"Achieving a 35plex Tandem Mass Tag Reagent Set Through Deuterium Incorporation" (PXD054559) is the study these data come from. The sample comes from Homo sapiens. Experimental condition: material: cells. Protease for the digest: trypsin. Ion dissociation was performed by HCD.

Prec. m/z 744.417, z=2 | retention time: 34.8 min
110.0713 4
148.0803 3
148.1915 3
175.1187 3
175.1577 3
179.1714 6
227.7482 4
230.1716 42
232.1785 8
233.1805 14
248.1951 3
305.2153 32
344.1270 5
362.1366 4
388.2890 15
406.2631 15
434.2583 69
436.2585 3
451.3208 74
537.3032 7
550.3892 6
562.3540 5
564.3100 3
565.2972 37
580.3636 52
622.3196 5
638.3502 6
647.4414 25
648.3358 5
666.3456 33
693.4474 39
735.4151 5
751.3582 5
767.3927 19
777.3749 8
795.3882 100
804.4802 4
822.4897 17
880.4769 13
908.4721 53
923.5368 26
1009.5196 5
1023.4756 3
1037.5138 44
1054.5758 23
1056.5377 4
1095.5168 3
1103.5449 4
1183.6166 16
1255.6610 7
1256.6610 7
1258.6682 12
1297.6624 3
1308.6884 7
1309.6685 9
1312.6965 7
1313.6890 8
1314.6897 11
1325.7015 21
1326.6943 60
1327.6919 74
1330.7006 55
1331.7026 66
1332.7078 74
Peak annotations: 305.22 -> cleaved tag; 344.13 -> MTE-H2O internal; 362.14 -> MTE internal; 406.26 -> a(1); 434.26 -> b(1); 451.32 -> y(1); 537.30 -> a(2); 562.35 -> y(2)-H2O; 565.30 -> b(2); 580.36 -> y(2); 638.35 -> a(3); 648.34 -> b(3)-H2O; 666.35 -> b(3); 693.45 -> y(3); 735.42 -> parent-H2O++; 767.39 -> a(4); 777.37 -> b(4)-H2O; 795.39 -> b(4); 804.48 -> y(4)-H2O; 822.49 -> y(4); 880.48 -> a(5); 908.47 -> b(5); 923.54 -> y(5); 1009.52 -> a(6); 1037.51 -> b(6); 1054.58 -> y(6)
Candidate: (+304.21)-EMTEIEK(+304.21)
Confidence in the match: very high, 99%
Mods: a TMTpro tag on the N-terminus and a TMTpro tag on K7
Residues the ladder does not order: none